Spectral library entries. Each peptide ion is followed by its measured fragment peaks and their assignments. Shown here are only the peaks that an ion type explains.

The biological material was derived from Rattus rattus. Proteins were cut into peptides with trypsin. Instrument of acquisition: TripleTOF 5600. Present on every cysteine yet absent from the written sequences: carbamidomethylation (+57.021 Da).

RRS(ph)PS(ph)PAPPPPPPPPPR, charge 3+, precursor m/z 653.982
195.1115 : 43 <internal PP>
330.6912 : 52 <y6^2>
352.1995 : 28 <y3-NH3>
369.2259 : 43 <y3>
449.2515 : 33 <y4-NH3>
456.2123 : 94 <b8-H3PO4^2>
466.2753 : 57 <y4>
504.7466 : 54 <b9-H3PO4^2>
546.3013 : 39 <y5-NH3>
563.3322 : 221 <y5>
602.2599 : 90 <b10^2>
621.3345 : 113 <prec-H3PO4^3>
646.2787 : 217 <b5-H3PO4>
660.3828 : 471 <y6>
743.3292 : 107 <b6-H3PO4>
757.4357 : 553 <y7>
814.3793 : 271 <b7-H3PO4>
854.4854 : 885 <y8>
884.3549 : 80 <a7>
894.3431 : 81 <b7-H2O>
911.4106 : 44 <b8-H3PO4>
912.3506 : 529 <b7>
951.5435 : 335 <y9>
991.4032 : 52 <b8-H2O>
1009.3981 : 296 <b8>
1048.5994 : 1000 <y10>
1106.4406 : 43 <b9>
1272.5623 : 33 <a11>
1300.5552 : 46 <b11>
Confidence: near certain